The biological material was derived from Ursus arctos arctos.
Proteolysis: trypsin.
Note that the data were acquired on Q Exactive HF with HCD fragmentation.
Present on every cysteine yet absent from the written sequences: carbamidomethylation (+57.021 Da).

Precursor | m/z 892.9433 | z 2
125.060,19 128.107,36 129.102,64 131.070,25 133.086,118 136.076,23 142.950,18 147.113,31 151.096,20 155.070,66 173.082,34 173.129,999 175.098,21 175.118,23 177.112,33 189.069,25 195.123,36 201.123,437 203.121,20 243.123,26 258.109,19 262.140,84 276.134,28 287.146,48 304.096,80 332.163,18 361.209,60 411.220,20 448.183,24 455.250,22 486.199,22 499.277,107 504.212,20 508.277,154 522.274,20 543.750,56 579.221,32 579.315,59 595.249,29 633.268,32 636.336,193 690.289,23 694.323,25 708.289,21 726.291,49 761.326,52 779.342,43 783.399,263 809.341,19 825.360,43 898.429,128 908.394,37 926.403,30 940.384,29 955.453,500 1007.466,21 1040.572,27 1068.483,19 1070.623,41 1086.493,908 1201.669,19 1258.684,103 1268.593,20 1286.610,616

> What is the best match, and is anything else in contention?
EQLKTVMGDFGAFVDK, 90%

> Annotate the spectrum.
- 147.113: y1
- 262.140: y2
- 361.209: y3
- 508.277: y4
- 579.315: y5
- 636.336: y6
- 783.399: y7
- 898.429: y8
- 955.453: y9
- 1086.493: y10
- 543.750: y10++
- 1286.610: y12
- 258.109: b2
- 129.102: y1-H2O
- 1068.483: y10-H2O
- 1268.593: y12-H2O
- 173.129: int(TV-CO)
- 189.069: int(MG)
- 201.123: int(TV)
- 276.134: int(FGA)
- 304.096: int(MGD)
- 332.163: int(TVM)

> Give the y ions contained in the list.
y1, y2, y3, y4, y5, y6, y7, y8, y9, y10 and y12.